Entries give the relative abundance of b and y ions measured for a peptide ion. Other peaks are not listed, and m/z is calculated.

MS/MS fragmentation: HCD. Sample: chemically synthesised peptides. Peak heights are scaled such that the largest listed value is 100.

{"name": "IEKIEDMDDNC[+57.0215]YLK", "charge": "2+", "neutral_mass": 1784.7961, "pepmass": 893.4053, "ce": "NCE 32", "mzs": [147.113, 243.134, 260.197, 371.229, 423.260, 484.313, 583.291, 613.356, 682.279, 697.334, 728.383, 772.342, 812.361, 836.863, 859.423, 927.388, 974.450, 1058.428, 1089.477, 1173.455, 1203.520, 1302.498, 1363.550, 1415.582, 1526.614, 1543.677], "intensities": [24, 35, 21, 43, 13, 62, 15, 13, 3, 36, 7, 58, 29, 11, 4, 28, 4, 41, 6, 53, 3, 100, 2, 63, 6, 15], "assignment": ["y1", "b2", "y2", "b3", "y3", "b4", "y4", "b5", "b11++", "y5", "b6", "y12++", "y6", "y13++", "b7", "y7", "b8", "y8", "b9", "y9", "b10", "y10", "b11", "y11", "b12", "y12"]}

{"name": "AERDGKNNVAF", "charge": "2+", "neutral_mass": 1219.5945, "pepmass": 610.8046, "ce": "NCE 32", "mzs": [166.086, 201.087, 237.123, 357.188, 386.191, 443.212, 472.215, 492.746, 528.265, 529.237, 657.331, 771.374, 885.417, 984.486], "intensities": [29, 12, 30, 18, 13, 79, 19, 100, 80, 19, 48, 35, 43, 15], "assignment": ["y1", "b2", "y2", "b3", "b7++", "b8++", "b4", "b9++", "b10++", "b5", "b6", "b7", "b8", "b9"]}

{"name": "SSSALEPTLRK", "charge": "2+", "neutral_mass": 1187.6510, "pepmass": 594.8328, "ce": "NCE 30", "mzs": [147.113, 175.071, 262.103, 303.214, 307.703, 333.140, 428.766, 446.225, 464.285, 507.801, 517.346, 551.317, 575.267, 614.398, 743.441, 856.525, 927.562, 1014.594, 1042.553], "intensities": [1, 7, 5, 2, 3, 16, 4, 7, 7, 18, 2, 7, 5, 100, 53, 34, 14, 11, 1], "assignment": ["y1", "b2", "b3", "y2", "y5++", "b4", "y7++", "b5", "y8++", "y9++", "y4", "y10++", "b6", "y5", "y6", "y7", "y8", "y9", "b10"]}

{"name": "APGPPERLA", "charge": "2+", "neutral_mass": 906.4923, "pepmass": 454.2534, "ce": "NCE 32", "mzs": [169.097, 226.119, 293.171, 323.171, 341.698, 359.240, 370.208, 418.735, 488.283, 585.336, 682.388, 739.410, 836.462], "intensities": [14, 5, 3, 1, 80, 3, 4, 58, 3, 67, 31, 100, 7], "assignment": ["b2", "b3", "y5++", "b4", "y6++", "y3", "y7++", "y8++", "y4", "y5", "y6", "y7", "y8"]}

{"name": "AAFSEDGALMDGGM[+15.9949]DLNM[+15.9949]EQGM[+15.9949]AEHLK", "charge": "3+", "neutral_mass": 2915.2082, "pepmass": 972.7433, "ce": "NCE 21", "mzs": [143.081, 147.113, 290.150, 377.182, 397.256, 465.229, 506.225, 529.750, 597.336, 621.251, 660.290, 678.273, 716.832, 749.310, 774.345, 801.392, 862.394, 876.373, 904.884, 929.451, 962.398, 993.435, 1027.918, 1058.494, 1084.460, 1108.462, 1119.979, 1148.489, 1206.003, 1270.524, 1314.040, 1369.540], "intensities": [12, 8, 34, 23, 8, 7, 17, 5, 5, 36, 18, 9, 11, 33, 5, 14, 27, 30, 33, 8, 51, 8, 96, 10, 98, 8, 30, 88, 100, 38, 58, 5], "assignment": ["b2", "y1", "b3", "b4", "y3", "y8++", "b5", "y9++", "y5", "b6", "y11++", "b7", "y12++", "b8", "y13++", "y7", "b9", "y15++", "y16++", "y8", "y17++", "b10", "y18++", "y9", "y19++", "b11", "y20++", "y21++", "y22++", "y23++", "y24++", "b14"]}

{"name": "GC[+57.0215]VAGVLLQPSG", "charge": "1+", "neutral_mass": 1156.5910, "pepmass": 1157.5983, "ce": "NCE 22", "mzs": [260.124, 388.183, 445.186, 501.267, 544.255, 614.351, 657.339, 770.423, 841.478, 898.482, 995.534, 1082.566], "intensities": [3, 7, 2, 2, 16, 8, 26, 45, 2, 100, 2, 2], "assignment": ["y3", "y4", "b5", "y5", "b6", "y6", "b7", "b8", "y9", "b9", "b10", "b11"]}

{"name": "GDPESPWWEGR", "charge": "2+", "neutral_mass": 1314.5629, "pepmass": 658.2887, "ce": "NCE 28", "mzs": [173.056, 232.140, 270.108, 361.183, 399.151, 415.701, 459.217, 486.183, 547.262, 572.265, 733.342, 830.394, 917.426, 1046.469, 1143.522], "intensities": [2, 8, 3, 6, 4, 6, 9, 15, 9, 100, 6, 65, 46, 12, 8], "assignment": ["b2", "y2", "b3", "y3", "b4", "y6++", "y7++", "b5", "y4", "y9++", "y5", "y6", "y7", "y8", "y9"]}

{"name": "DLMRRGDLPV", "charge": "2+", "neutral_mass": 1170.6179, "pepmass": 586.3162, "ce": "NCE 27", "mzs": [215.139, 422.708, 479.250, 528.803], "intensities": [29, 100, 14, 71], "assignment": ["y2", "b7++", "b8++", "y9++"]}

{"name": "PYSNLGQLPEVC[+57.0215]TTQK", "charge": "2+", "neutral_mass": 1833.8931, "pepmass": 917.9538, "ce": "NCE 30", "mzs": [147.113, 261.123, 275.171, 348.155, 376.219, 462.198, 477.267, 575.282, 637.297, 736.366, 760.362, 873.446, 962.461, 1075.545, 1203.604, 1260.625, 1373.709, 1487.752, 1574.784], "intensities": [3, 22, 4, 20, 8, 22, 9, 20, 27, 12, 10, 13, 100, 29, 3, 31, 3, 3, 4], "assignment": ["y1", "b2", "y2", "b3", "y3", "b4", "y4", "b5", "y5", "y6", "b7", "b8", "y8", "y9", "y10", "y11", "y12", "y13", "y14"]}

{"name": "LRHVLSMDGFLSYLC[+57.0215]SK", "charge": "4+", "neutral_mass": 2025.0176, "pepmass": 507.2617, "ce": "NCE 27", "mzs": [147.113, 234.145, 253.664, 254.133, 310.206, 335.665, 353.722, 379.181, 394.175, 407.251, 435.723, 452.908, 476.755, 505.266, 507.260, 509.257, 578.800, 619.404, 635.342, 670.323, 678.858, 706.436, 757.355, 760.390, 837.476, 870.439, 1009.525, 1156.593], "intensities": [2, 4, 3, 1, 4, 5, 3, 5, 17, 4, 4, 3, 11, 71, 100, 1, 55, 7, 11, 33, 8, 1, 72, 1, 1, 8, 19, 5], "assignment": ["y1", "y2", "b4++", "y4++", "b5++", "y5++", "b6++", "y6++", "y3", "b3", "y7++", "b12+++", "b8++", "b9++", "y4", "y8++", "b10++", "b5", "b11++", "y5", "b12++", "b6", "y6", "b13++", "b7", "y7", "b9", "b10"]}